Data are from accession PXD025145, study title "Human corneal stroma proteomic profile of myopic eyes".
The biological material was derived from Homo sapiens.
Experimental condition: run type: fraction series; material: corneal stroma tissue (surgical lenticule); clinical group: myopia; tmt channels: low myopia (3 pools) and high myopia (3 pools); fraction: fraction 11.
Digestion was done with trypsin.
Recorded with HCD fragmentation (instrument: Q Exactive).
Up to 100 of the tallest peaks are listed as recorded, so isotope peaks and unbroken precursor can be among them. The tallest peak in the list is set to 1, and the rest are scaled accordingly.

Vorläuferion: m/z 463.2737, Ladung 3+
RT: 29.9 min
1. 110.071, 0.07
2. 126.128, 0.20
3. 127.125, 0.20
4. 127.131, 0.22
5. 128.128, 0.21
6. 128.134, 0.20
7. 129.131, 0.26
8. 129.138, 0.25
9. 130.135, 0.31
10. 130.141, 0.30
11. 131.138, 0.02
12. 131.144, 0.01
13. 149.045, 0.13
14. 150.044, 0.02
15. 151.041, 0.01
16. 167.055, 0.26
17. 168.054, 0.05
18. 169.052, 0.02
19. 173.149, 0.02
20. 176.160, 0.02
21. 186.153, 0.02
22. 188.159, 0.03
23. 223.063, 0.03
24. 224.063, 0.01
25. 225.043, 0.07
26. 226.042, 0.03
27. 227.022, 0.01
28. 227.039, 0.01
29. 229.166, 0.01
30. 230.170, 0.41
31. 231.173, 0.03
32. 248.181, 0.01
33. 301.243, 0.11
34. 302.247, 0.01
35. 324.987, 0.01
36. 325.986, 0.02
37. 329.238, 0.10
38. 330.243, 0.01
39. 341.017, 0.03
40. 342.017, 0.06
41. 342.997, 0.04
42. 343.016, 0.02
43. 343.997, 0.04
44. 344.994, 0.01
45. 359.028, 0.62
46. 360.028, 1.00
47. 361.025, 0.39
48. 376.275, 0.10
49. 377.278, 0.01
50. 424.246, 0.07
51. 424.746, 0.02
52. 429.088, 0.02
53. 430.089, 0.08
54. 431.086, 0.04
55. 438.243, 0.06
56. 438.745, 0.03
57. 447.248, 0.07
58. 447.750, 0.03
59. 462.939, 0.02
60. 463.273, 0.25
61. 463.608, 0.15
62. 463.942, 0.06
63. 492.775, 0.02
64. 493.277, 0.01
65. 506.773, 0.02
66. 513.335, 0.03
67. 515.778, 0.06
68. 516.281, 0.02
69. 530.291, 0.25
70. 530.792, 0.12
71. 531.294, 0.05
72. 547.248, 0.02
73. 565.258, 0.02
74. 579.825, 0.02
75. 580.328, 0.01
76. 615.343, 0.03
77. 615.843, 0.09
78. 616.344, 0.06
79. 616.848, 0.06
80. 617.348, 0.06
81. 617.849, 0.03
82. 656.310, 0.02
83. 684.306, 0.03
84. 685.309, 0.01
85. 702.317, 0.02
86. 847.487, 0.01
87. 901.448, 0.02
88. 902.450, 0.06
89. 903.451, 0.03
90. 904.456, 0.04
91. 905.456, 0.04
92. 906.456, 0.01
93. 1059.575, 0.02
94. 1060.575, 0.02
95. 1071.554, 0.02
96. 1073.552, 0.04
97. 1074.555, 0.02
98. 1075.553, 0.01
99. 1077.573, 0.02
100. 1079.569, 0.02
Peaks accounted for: no assignments
Candidate: unidentified
Measured neutral mass: 1386.799 Da